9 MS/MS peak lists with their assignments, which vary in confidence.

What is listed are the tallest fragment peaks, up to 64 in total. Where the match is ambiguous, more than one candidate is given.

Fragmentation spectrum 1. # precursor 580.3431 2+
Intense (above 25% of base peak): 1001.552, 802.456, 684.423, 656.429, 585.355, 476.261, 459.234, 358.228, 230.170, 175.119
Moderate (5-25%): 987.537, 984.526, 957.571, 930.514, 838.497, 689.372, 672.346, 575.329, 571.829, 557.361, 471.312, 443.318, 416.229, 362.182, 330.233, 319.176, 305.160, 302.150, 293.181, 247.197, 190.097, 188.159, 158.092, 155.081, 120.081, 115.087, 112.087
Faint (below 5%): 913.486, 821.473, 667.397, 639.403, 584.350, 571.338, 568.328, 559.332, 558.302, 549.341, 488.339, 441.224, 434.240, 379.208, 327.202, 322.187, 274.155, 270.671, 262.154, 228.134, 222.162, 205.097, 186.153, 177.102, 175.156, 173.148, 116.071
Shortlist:
#1 [TMT6plex]-QINVPGFR (firm, 99%)
Precursor error: +0.4 ppm | Protein: Trigger factor (tig, P66934) | Organism: Staphylococcus aureus
Fragment annotation: 175.119 y1, 322.187 y2, 379.208 y3, 476.261 y4, 575.329 y5, 689.372 y6, 802.456 y7, 358.228 b1, 471.312 b2, 585.355 b3, 684.423 b4, 838.497 b6, 158.092 y1-NH3, 305.160 y2-NH3, 362.182 y3-NH3, 459.234 y4-NH3, 558.302 y5-NH3, 672.346 y6-NH3, 568.328 b3-NH3, 667.397 b4-NH3, 821.473 b6-NH3, 330.233 a1, 443.318 a2, 557.361 a3, 656.429 a4, 571.338 precursor-H2O^2+, 571.829 precursor-NH3^2+, 155.081 internal PG, 177.102 internal GF-CO, 205.097 internal GF, 228.134 internal IN, 302.150 internal PGF, 327.202 internal INV, 112.087 imm R-NH3, 120.081 imm F, 230.170 tag ion

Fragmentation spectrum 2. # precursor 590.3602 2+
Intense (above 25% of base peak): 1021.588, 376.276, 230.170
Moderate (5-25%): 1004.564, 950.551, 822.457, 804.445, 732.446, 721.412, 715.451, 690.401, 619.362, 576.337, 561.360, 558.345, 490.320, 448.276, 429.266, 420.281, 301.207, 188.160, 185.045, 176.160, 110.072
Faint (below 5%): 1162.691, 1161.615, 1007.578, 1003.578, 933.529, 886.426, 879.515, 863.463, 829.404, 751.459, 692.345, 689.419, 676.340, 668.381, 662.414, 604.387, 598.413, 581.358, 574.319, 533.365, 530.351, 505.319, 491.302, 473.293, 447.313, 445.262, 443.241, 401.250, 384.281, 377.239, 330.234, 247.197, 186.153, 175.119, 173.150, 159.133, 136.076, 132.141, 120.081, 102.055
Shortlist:
#1 [TMT6plex]-AFVDAAK[TMT6plex] (tentative, 40%)
#2 [TMT6plex]-AVFDAAK[TMT6plex] (speculative, 35%)
#3 something else (speculative, 25%)
The order of two neighbouring residues is in doubt.
Fragment annotation (best match): 376.276 y1, 447.313 y2, 732.446 y5, 879.515 y6, 301.207 b1, 448.276 b2, 804.445 b6, 420.281 a2, 581.358 precursor-H2O^2+, 120.081 imm F, 230.170 tag ion

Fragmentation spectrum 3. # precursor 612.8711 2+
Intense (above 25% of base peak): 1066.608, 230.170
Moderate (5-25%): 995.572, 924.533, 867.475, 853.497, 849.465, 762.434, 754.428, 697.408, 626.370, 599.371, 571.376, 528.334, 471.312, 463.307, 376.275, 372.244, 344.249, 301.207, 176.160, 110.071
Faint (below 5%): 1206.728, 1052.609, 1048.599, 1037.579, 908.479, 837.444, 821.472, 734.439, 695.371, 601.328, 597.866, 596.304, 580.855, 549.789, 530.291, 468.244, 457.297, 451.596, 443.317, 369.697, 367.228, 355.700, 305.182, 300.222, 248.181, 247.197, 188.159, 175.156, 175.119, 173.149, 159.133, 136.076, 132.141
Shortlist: none found

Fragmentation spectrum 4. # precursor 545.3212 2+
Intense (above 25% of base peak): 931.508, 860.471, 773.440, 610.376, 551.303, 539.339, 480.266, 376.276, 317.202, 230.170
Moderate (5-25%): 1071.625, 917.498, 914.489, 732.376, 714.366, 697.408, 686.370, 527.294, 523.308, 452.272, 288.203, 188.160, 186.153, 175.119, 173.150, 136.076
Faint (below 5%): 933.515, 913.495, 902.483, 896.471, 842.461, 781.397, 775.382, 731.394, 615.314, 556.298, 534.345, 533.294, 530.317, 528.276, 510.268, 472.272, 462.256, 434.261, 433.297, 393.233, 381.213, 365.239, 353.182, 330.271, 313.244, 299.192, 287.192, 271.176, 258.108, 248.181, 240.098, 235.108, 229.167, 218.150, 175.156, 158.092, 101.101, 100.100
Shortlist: no confident match

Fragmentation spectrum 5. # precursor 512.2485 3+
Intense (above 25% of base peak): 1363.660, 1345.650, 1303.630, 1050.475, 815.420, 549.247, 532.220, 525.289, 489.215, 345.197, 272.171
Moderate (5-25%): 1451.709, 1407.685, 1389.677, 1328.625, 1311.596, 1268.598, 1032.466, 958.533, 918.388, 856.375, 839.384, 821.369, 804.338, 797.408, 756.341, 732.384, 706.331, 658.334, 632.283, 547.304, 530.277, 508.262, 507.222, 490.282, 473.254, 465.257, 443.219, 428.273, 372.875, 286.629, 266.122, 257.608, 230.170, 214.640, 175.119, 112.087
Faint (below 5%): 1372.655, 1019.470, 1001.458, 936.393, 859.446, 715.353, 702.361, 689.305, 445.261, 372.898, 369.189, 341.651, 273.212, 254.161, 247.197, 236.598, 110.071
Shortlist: unknown

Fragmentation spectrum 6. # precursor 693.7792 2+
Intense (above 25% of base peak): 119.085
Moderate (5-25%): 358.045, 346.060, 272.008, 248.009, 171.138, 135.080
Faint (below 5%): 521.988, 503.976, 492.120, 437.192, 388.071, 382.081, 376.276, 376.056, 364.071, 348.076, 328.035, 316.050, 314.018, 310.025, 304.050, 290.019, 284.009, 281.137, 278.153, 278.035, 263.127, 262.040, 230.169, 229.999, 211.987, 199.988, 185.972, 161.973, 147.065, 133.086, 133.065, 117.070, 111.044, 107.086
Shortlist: not identified

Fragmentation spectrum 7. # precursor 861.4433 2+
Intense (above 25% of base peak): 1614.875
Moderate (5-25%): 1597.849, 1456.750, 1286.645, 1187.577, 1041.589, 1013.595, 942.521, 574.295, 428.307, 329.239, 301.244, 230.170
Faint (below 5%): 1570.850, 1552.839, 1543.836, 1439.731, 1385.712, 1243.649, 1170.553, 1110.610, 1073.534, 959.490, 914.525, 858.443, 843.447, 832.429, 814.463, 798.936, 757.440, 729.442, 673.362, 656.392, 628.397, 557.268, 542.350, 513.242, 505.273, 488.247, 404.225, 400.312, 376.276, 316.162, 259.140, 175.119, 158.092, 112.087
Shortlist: unassigned

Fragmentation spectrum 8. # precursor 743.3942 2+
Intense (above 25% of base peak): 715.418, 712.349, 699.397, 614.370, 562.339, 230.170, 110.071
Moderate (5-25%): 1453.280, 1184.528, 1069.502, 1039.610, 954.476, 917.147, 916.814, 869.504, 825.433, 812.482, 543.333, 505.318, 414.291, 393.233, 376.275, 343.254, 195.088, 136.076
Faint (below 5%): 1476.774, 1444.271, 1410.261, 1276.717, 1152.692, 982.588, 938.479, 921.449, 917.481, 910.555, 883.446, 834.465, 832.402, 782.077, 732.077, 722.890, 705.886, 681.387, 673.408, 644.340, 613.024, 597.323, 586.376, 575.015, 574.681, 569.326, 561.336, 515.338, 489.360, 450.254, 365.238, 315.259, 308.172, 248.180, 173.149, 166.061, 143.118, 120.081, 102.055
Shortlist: not identified

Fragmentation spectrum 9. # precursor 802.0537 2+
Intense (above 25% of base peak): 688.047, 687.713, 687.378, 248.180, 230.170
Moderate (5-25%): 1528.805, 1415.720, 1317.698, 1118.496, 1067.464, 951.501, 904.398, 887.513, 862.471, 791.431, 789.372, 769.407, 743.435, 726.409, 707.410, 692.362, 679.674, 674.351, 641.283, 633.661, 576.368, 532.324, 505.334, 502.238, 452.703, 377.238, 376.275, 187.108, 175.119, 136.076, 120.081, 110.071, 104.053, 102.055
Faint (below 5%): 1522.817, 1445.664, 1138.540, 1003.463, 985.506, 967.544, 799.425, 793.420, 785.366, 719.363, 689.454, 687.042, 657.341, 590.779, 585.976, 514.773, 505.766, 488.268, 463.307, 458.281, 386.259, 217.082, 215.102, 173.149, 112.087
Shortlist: none found

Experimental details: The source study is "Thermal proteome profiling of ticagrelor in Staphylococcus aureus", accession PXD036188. Organism: Staphylococcus aureus. The proteins were cleaved with trypsin. For these measurements the instrument was Q Exactive.